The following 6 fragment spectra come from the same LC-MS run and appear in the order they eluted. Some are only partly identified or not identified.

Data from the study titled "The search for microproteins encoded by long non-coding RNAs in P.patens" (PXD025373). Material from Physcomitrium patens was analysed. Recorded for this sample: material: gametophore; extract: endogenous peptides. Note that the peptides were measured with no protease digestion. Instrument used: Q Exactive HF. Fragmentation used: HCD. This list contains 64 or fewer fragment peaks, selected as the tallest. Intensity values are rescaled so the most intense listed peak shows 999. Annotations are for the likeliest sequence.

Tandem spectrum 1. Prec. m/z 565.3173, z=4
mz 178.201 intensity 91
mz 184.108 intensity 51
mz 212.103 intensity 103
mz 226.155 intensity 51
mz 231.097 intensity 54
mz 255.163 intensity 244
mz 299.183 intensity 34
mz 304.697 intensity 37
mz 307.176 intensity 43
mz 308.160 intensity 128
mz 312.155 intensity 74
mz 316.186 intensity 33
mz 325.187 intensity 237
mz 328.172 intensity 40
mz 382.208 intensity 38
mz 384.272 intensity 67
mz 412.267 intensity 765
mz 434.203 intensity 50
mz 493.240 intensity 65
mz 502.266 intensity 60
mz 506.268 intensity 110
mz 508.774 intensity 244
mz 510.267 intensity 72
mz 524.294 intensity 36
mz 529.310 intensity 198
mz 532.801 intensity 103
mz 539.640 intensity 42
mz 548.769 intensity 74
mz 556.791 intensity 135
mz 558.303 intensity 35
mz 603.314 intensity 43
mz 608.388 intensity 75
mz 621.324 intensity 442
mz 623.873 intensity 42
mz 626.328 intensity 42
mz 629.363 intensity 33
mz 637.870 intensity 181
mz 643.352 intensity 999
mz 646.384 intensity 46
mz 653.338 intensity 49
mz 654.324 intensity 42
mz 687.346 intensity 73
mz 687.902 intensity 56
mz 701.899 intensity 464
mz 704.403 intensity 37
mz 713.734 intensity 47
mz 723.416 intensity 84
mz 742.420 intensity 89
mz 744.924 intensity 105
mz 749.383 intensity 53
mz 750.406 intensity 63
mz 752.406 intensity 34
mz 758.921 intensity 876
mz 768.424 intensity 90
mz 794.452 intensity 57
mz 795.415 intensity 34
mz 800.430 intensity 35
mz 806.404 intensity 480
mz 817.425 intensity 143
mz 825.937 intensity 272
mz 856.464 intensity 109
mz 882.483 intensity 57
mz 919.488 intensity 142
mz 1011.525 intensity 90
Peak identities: 316.186 (y3 +PVT) | 529.310 (y5 +GR) | 643.352 (y6 +N) | 742.420 (y7 +V) | 856.464 (y8 +N) | 768.424 (y14(2+)) | 825.937 (y15(2+) +D) | 299.183 (b3 +RAA) | 412.267 (b4 +I) | 255.163 (b5(2+) +P) | 608.388 (b6 +V) | 304.697 (b6(2+)) | 723.416 (b7 +D) | 532.801 (b10(2+) +NAR) | 637.870 (b12(2+) +PL) | 701.899 (b13(2+) +Q) | 758.921 (b14(2+) +N) | 713.734 (b20(3+)) | 626.328 (y6-17) | 817.425 (y15-17(2+)) | 629.363 (b12-17(2+)) | 750.406 (b14-17(2+)) | 384.272 (a4) | 312.155 (int. PVD) | 328.172 (int. NGR) | 653.338 (int. PVDNAR)
Best match: RAAIPVDNARPLQNVNGRPVT
Conf.: 99%

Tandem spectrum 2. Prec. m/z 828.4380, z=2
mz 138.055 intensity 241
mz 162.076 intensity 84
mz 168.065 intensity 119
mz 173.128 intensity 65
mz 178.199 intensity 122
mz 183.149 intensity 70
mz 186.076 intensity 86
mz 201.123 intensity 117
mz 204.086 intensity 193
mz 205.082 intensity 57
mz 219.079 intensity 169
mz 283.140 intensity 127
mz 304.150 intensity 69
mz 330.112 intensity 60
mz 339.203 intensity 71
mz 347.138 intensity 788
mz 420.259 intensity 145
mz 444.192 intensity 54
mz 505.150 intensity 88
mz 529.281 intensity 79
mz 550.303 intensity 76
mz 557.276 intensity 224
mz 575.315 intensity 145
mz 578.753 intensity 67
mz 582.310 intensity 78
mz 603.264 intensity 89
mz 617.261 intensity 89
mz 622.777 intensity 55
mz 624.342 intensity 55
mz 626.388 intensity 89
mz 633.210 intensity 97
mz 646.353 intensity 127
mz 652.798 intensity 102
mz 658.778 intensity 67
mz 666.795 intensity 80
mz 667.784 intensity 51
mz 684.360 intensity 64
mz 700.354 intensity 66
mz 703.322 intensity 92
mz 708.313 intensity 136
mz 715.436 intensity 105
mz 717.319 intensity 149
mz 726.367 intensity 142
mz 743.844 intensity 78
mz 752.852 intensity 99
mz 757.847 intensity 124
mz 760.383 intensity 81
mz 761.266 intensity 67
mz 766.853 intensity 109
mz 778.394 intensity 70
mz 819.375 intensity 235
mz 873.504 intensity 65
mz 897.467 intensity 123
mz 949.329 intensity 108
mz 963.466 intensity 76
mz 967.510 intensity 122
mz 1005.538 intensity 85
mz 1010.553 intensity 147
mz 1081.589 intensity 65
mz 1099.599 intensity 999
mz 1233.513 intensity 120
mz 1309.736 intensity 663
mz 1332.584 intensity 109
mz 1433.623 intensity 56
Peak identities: 715.436 (y7) | 873.504 (y9 +GT) | 1099.599 (y11 +PE) | 550.303 (y11(2+)) | 1309.736 (y13 +PI) | 219.079 (b2 +M(ox)A) | 347.138 (b3 +Q) | 444.192 (b4 +P) | 557.276 (b5 +I) | 1081.589 (y11-18) | 283.140 (b3-64) | 330.112 (b3-17) | 529.281 (a5) | 339.203 (int. QPI) | 626.388 (int. PKSTVL)
Best match: M(ox)AQPIPEGTPKSTVLA
Conf.: 90%

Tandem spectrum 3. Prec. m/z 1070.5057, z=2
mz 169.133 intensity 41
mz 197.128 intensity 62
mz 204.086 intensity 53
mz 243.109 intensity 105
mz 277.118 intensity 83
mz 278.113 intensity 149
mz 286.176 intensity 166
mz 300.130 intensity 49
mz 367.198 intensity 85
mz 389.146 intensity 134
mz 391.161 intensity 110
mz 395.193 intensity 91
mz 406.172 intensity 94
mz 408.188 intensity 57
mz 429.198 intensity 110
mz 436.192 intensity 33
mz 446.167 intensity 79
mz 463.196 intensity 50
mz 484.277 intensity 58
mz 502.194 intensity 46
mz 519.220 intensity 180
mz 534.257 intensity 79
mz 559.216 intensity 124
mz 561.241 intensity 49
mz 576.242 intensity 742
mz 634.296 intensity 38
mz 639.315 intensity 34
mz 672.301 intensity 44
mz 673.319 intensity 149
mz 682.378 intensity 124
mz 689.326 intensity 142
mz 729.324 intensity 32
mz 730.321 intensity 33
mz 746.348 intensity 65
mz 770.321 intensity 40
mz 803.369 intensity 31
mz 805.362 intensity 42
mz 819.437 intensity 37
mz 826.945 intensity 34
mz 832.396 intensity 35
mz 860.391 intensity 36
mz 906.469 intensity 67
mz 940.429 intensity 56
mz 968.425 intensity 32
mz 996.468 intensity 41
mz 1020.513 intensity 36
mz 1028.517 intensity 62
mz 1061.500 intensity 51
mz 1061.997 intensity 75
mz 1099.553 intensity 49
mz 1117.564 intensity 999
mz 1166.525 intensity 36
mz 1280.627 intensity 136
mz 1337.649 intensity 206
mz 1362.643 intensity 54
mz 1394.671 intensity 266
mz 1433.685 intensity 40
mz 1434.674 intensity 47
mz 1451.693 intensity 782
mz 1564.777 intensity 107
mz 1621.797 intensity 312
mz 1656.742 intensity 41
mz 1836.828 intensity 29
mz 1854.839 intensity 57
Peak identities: 286.176 (y3 +PVA) | 484.277 (y5 +PT) | 682.378 (y7 +PT) | 819.437 (y8 +H) | 906.469 (y9 +S) | 1020.513 (y10 +N) | 1117.564 (y11 +P) | 1280.627 (y12 +Y) | 1337.649 (y13 +G) | 1394.671 (y14 +G) | 1451.693 (y15 +G) | 1564.777 (y16 +L) | 1621.797 (y17 +G) | 277.118 (b2 +(ac)-AY) | 391.161 (b3 +N) | 519.220 (b4 +Q) | 576.242 (b5 +G) | 689.326 (b6 +L) | 746.348 (b7 +G) | 803.369 (b8 +G) | 860.391 (b9 +G) | 1656.742 (b16) | 1854.839 (b18 +PT) | 1099.553 (y11-18) | 1433.685 (y15-18) | 1434.674 (y15-17) | 502.194 (b4-17) | 559.216 (b5-17) | 672.301 (b6-17) | 729.324 (b7-17) | 1836.828 (b18-18) | 832.396 (a9) | 1061.500 (precursor-18(2+)) | 1061.997 (precursor-17(2+)) | 169.133 (int. PV-28) | 197.128 (int. PV) | 243.109 (int. NQ) | 278.113 (int. YN) | 300.130 (int. NQG) | 406.172 (int. YNQ) | 436.192 (int. PNSH) | 463.196 (int. YNQG) | 634.296 (int. PNSHPT)
Best match: (ac)-AYNQGLGGGYPNSHPTPTPVA
Conf.: 99%

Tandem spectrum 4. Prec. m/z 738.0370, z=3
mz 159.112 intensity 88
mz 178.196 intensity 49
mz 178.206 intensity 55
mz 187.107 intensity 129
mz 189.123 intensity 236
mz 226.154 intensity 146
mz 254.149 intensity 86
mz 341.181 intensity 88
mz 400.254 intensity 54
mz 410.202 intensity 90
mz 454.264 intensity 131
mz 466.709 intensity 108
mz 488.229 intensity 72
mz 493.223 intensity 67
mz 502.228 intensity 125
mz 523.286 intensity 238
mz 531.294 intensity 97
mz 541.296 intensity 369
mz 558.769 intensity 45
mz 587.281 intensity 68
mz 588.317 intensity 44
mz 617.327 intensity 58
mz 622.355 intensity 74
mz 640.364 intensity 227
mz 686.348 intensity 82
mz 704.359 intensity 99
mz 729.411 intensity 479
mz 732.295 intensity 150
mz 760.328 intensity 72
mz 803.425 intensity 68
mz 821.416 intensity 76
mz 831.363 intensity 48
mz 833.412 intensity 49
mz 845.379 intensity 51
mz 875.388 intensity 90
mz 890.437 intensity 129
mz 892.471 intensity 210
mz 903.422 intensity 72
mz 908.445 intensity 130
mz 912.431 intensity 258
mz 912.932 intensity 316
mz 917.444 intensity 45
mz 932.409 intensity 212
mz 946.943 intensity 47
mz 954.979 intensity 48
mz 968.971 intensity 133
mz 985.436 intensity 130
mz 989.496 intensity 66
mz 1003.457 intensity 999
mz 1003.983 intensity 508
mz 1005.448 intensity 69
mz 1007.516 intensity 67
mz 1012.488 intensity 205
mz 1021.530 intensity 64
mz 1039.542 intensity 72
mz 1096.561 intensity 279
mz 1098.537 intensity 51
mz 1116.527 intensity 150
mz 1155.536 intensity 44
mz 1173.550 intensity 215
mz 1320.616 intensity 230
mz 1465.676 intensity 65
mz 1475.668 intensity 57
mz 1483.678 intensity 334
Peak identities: 189.123 (y2 +VA) | 729.411 (y7) | 892.471 (y8 +Y) | 1039.542 (y9 +F) | 1096.561 (y10 +G) | 400.254 (b4) | 531.294 (b5 +M) | 588.317 (b6 +G) | 875.388 (b9 +GDD) | 932.409 (b10 +G) | 466.709 (b10(2+)) | 502.228 (b11(2+) +A) | 1116.527 (b12 +L) | 558.769 (b12(2+)) | 1173.550 (b13 +G) | 587.281 (b13(2+)) | 1320.616 (b14 +F) | 1483.678 (b15 +Y) | 912.431 (b18(2+) +PKD) | 968.971 (b19(2+) +I) | 1012.488 (b20(2+) +S) | 1021.530 (y9-18) | 254.149 (b3-18) | 985.436 (b11-18) | 493.223 (b11-18(2+)) | 1155.536 (b13-18) | 1465.676 (b15-18) | 903.422 (b18-18(2+)) | 1003.983 (b20-17(2+)) | 159.112 (int. SV-28) | 187.107 (int. SV) | 226.154 (int. PK) | 341.181 (int. PKD) | 454.264 (int. PKDI) | 541.296 (int. PKDIS) | 640.364 (int. PKDISV) | 912.932 (b18(2+) 13C)
Best match: ATVKMGGDDGALGFYPKDISVA
Conf.: 99%

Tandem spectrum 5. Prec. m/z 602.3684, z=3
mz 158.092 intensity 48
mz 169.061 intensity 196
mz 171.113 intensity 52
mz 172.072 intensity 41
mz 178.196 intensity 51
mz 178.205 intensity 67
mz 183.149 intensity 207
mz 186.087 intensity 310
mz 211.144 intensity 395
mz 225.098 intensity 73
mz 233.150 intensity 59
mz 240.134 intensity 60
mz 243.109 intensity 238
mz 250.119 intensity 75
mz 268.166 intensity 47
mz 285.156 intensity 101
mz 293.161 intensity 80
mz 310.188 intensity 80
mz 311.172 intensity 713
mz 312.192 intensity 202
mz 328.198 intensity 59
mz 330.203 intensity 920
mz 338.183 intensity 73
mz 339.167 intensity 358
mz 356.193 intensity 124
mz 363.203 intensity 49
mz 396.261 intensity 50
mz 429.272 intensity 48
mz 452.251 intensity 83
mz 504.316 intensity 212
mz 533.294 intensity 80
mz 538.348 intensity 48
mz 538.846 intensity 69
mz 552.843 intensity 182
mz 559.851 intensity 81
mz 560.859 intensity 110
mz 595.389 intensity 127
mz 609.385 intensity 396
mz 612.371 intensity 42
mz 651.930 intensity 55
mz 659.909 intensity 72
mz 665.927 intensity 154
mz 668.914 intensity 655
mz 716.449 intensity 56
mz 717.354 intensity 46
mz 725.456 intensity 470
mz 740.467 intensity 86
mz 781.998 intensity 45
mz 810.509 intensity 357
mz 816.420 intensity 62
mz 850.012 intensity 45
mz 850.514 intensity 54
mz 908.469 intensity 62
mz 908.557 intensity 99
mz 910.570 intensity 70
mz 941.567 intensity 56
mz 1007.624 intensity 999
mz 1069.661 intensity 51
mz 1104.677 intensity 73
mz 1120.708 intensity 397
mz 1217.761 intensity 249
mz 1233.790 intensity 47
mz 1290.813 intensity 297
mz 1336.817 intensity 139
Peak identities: 233.150 (y2 +LT) | 330.203 (y3 +P) | 429.272 (y4 +V) | 941.567 (y9) | 1069.661 (y10 +K) | 1336.817 (y13 +PGI) | 668.914 (y13(2+)) | 725.456 (y14(2+) +L) | 781.998 (y15(2+) +I) | 810.509 (y16(2+) +G) | 186.087 (b2 +AN) | 243.109 (b3 +G) | 356.193 (b4 +I) | 312.192 (y3-18) | 659.909 (y13-18(2+)) | 716.449 (y14-18(2+)) | 169.061 (b2-17) | 225.098 (b3-18) | 338.183 (b4-18) | 339.167 (b4-17) | 452.251 (b5-17) | 158.092 (a2) | 328.198 (a4) | 171.113 (int. GI) | 172.072 (int. NG) | 183.149 (int. LP-28) | 211.144 (int. LP) | 268.166 (int. LPG) | 285.156 (int. NGI) | 396.261 (int. PGIK)
Best match: ANGILPGIKVDKGLVPLT
Conf.: 50%
Not ruled out: ANGIIPGIKVDKGLVPLT (prob. 50%)
Leucine and isoleucine cannot be told apart here.

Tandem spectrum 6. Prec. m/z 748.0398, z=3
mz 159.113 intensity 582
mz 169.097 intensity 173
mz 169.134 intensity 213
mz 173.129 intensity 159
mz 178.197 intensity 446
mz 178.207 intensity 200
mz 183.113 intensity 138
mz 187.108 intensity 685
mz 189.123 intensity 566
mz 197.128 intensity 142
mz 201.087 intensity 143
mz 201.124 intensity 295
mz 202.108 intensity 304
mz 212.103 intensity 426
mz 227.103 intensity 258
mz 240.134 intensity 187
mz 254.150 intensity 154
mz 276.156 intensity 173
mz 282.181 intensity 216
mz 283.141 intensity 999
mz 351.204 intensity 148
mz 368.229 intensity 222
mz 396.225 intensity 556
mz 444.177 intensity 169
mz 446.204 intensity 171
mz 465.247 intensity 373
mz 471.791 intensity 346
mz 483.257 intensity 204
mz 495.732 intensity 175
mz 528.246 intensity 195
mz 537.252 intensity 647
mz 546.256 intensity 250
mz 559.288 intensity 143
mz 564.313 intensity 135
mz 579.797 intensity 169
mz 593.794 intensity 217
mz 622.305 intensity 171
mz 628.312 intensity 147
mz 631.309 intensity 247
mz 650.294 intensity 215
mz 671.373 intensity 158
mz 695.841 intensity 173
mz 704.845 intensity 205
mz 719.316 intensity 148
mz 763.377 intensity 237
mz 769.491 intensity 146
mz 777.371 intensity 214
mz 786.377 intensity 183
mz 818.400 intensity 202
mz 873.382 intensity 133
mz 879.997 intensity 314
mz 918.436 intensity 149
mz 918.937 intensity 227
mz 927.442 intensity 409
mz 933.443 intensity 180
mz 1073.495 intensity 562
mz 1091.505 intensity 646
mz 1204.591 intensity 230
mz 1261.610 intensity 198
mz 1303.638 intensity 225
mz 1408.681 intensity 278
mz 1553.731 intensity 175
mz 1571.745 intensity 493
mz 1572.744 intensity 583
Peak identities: 189.123 (y2 +VA) | 276.156 (y3 +S) | 671.373 (y7) | 201.124 (b2 +VT) | 933.443 (b9) | 495.732 (b10(2+) +G) | 1091.505 (b11 +T) | 546.256 (b11(2+)) | 1204.591 (b12 +L) | 1261.610 (b13 +G) | 631.309 (b13(2+)) | 1408.681 (b14 +F) | 704.845 (b14(2+)) | 1571.745 (b15 +Y) | 786.377 (b15(2+)) | 927.442 (b18(2+) +PNA) | 183.113 (b2-18) | 282.181 (b3-18) | 1073.495 (b11-18) | 537.252 (b11-18(2+)) | 593.794 (b12-18(2+)) | 622.305 (b13-18(2+)) | 695.841 (b14-18(2+)) | 1553.731 (b15-18) | 777.371 (b15-18(2+)) | 918.436 (b18-18(2+)) | 918.937 (b18-17(2+)) | 173.129 (a2) | 159.113 (int. SV-28) | 169.097 (int. SV-18) | 187.108 (int. SV) | 212.103 (int. PN) | 283.141 (int. PNA) | 396.225 (int. PNAI) | 446.204 (int. YPNA) | 483.257 (int. PNAIS) | 1572.744 (b15 13C)
Best match: VTVKM(ox)GADDGTLGFYPNAISVA
Conf.: 99%